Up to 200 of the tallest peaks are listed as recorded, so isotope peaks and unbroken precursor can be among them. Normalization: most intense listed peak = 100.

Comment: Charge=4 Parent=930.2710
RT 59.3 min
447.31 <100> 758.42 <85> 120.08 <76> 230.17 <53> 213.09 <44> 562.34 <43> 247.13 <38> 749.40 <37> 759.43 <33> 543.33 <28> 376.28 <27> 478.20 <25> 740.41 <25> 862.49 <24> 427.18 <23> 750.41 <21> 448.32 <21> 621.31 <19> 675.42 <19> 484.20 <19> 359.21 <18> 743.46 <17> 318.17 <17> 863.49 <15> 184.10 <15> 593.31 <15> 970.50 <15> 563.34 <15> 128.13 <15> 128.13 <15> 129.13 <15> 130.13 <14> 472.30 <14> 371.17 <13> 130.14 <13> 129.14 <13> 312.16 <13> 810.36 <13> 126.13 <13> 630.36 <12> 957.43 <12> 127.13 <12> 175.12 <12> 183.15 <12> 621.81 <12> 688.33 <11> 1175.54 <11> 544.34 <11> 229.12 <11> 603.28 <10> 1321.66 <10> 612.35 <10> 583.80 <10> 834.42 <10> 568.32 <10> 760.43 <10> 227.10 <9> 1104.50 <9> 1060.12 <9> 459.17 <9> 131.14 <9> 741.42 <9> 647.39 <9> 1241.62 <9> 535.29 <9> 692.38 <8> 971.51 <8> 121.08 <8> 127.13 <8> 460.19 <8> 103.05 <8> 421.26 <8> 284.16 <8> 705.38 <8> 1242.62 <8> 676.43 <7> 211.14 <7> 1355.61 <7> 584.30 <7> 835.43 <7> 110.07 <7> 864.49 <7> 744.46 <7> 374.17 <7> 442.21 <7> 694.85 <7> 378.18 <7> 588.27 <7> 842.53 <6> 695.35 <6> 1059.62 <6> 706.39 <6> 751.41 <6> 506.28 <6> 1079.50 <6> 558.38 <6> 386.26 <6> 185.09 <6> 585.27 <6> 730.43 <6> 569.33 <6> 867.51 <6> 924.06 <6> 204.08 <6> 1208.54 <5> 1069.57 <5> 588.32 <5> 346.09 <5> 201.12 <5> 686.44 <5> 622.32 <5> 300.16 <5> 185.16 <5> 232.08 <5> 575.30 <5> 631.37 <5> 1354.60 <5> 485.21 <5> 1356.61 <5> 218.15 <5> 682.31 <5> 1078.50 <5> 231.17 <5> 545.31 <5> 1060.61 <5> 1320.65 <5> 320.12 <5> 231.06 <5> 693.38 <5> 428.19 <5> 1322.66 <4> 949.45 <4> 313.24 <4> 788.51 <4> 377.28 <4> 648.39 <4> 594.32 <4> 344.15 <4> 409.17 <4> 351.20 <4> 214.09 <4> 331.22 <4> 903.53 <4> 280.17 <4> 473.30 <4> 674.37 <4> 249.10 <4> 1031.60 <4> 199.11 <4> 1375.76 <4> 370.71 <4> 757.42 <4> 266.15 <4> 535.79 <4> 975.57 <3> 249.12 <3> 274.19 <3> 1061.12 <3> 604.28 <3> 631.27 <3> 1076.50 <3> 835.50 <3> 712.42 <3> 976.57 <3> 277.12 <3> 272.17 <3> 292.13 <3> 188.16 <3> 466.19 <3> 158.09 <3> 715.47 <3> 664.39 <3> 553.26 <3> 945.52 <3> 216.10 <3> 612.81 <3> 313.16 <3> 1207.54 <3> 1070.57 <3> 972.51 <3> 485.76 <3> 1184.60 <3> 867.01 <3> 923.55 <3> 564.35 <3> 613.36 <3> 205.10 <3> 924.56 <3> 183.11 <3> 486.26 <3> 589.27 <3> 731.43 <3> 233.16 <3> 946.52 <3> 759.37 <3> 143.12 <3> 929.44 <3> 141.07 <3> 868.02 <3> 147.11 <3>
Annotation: 376.28 [y1] | 447.31 [y2] | 562.34 [y3] | 675.42 [y4] | 788.51 [y5] | 903.53 [y6] | 1375.76 [y10] | 867.01 [y11²⁺] | 923.55 [y12²⁺] | 1059.62 [y16²⁺] | 359.21 [b1] | 472.30 [b2] | 543.33 [b3] | 630.36 [b4] | 758.42 [b5] | 970.50 [b7] | 1069.57 [b8] | 1184.60 [b9] | 1241.62 [b10] | 545.31 [y3-NH3] | 612.35 [b4-H2O] | 740.41 [b5-H2O] | 331.22 [a1] | 730.43 [a5] | 216.10 [internal GAS] | 300.16 [internal IN(+0.98)A] | 312.16 [internal PDV] | 320.12 [internal DGF] | 374.17 [internal PEF] | 427.18 [internal PDVD] | 484.20 [internal PDVDG] | 558.38 [internal SLK(+229.16)] | 588.27 [internal PEFVD] | 631.27 [internal PDVDGF] | 731.43 [internal K(+229.16)PEF] | 120.08 [imm F] | 230.17 [cleaved tag] | 126.13 [reporter] | 127.13 [reporter] | 127.13 [reporter] | 128.13 [reporter] | 128.13 [reporter] | 129.13 [reporter] | 129.14 [reporter] | 130.13 [reporter] | 130.14 [reporter] | 131.14 [reporter] | 121.08 [imm F 13C] | 231.17 [cleaved tag 13C] | 313.16 [internal PDV 13C] | 377.28 [y1 13C] | 428.19 [internal PDVD 13C] | 448.32 [y2 13C] | 473.30 [b2 13C] | 485.21 [internal PDVDG 13C] | 544.34 [b3 13C] | 563.34 [y3 13C] | 564.35 [y3 13C2] | 589.27 [internal PEFVD 13C] | 613.36 [b4-H2O 13C] | 631.37 [b4 13C] | 676.43 [y4 13C] | 741.42 [b5-H2O 13C] | 759.43 [b5 13C] | 760.43 [b5 13C2] | 867.51 [y11²⁺ 13C] | 868.02 [y11²⁺ 13C2] | 924.06 [y12²⁺ 13C] | 924.56 [y12²⁺ 13C2] | 971.51 [b7 13C] | 972.51 [b7 13C2] | 1060.12 [y16²⁺ 13C] | 1060.61 [y16²⁺ 13C2] | 1061.12 [y16²⁺ 13C3] | 1070.57 [b8 13C] | 1242.62 [b10 13C]
Putative peptide: (+229.16)-ELASQPDVDGFLVGGASLK(+229.16)PEFVDIIN(+0.98)AK(+229.16)
Confidence: 99%
Modifications: a TMT 6/10/11-plex tag on the N-terminus, a TMT 6/10/11-plex tag on K19, deamidation on N27 and a TMT 6/10/11-plex tag on K29
Formula: C161[13C]12H276N35[15N]3O51
Theoretical neutral mass: 3717.0485 Da
Error: +1.7 ppm
Backbone bonds with an ion: 19 of 28
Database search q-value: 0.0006
Source protein: Triosephosphate isomerase (Tpi1, P17751)
Neutral mass: 3717.055 Da
Order not fixed by the main ion series: P6-D7, F11-V13, G14-S17, P20-V23

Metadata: This sample is of Mus musculus origin. Sample details: strain: C57BL/6 background; material: tibialis anterior muscle; health: mixed: healthy and Duchenne muscular dystrophy models; multiplexed genotypes: wild type, mdx, mdx52 (3 mice each); fraction: IEF fraction 09. Proteins were proteolysed with trypsin. Instrument = Q Exactive; fragmentation = HCD.